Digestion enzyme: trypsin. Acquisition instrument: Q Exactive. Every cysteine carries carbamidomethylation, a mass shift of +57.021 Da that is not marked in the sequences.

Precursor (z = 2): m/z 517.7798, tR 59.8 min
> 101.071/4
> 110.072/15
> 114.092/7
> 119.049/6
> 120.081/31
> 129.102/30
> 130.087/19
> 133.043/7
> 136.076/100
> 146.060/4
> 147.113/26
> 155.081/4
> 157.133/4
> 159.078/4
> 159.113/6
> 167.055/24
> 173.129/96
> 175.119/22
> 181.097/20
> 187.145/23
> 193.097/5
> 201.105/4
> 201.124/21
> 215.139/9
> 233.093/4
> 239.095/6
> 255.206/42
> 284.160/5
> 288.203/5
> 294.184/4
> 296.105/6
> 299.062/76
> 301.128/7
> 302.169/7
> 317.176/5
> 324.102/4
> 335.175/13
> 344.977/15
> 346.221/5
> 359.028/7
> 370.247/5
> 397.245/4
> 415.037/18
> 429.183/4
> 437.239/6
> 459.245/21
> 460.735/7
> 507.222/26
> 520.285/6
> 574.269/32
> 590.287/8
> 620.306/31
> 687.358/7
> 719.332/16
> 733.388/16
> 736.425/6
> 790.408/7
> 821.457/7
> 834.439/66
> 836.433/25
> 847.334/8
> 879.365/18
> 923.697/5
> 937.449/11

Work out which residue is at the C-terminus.
It is lysine (K).

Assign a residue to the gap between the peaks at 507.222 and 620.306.
The distance between the peaks is 113.084, which fits the residue mass of leucine or isoleucine (L/I), 113.084.

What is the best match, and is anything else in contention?
SITLLGDGMK (99%)

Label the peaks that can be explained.
173.129 [a_2] | 834.439 [y_8] | 620.306 [y_6] | 129.102 [y_1-H2O] | 147.113 [y_1] | 507.222 [y_5] | 201.124 [b_2] | 130.087 [y_1-NH3] | 733.388 [y_7] | 335.175 [y_3] | 302.169 [b_3] | 284.160 [b_3-H2O] | 397.245 [b_4-H2O]

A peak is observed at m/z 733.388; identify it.
The peak at m/z 733.388 belongs to y_7, i.e. the last 7 residues (LLGDGMK), charge 1+.

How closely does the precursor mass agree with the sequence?
m/z (calc) = 517.7812; error = -2.6 ppm.